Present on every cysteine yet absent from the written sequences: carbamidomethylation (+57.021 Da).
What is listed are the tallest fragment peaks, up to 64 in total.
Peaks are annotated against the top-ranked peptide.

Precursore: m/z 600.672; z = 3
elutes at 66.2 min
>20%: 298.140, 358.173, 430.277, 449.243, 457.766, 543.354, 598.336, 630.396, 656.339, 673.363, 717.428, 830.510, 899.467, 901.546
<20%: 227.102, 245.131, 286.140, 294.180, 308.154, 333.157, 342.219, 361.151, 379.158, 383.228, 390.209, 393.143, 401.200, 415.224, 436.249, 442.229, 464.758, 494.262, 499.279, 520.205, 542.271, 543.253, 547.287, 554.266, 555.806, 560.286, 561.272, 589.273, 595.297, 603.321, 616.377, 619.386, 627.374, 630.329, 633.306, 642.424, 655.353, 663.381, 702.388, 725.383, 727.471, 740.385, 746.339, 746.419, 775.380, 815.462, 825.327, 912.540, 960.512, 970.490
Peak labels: y4 (430.277); y5 +L (543.354); y6 +S (630.396); y7 +S (717.428); y8 +L (830.510); y9 +A (901.546); b5 (560.286); b6 +L (673.363); b8 +PE (899.467); b9 +A (970.490); y3-NH3 (342.219); y11-NH3++ (555.806); b3-NH3 (358.173); b5-H2O (542.271); b5-NH3 (543.253); b6-H2O (655.353); b6-NH3 (656.339); int(PE) (227.102); int(PEA) (298.140); int(FGQ) (333.157)
Candidates:
#1 QVFGQLPEALSSLALAR - 0.99
Modifications: none
Matched intensity: 45%
Bonds covered: 8 of 16
Observed mass: 1798.994 Da
Order not fixed by the main ion series: Q1-Q5, P7-E8, A14-R17

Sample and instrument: The biological source of the sample is Arabidopsis thaliana. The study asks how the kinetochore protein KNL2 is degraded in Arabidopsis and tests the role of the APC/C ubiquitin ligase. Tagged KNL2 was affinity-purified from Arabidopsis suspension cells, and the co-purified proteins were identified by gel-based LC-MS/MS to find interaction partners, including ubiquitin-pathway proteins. Conditions of this sample: extract: IgG bead affinity purification, in-gel tryptic digest. Protease for the digest: trypsin. For these measurements the instrument was maXis.